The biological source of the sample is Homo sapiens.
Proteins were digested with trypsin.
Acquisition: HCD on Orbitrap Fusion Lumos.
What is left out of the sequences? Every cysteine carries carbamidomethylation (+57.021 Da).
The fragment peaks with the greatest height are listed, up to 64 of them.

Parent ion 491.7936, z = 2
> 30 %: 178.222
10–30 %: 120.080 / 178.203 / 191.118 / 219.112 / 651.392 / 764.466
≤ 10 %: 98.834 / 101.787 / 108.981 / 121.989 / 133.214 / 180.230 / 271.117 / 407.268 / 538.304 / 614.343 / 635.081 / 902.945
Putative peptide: AFLLMFIK
Confidence in the match: 0.99
Alternatives: none
Calculated mass: 981.5721 Da | Precursor error: +0.5 ppm | Bonds covered: 4 of 7 | Protein: Lipopolysaccharide-responsive and beige-like anchor protein (LRBA, P50851)
Marked peaks:
  407.268 y3
  538.304 y4
  651.392 y5
  764.466 y6
  219.112 b2
  191.118 a2
  120.080 imm. F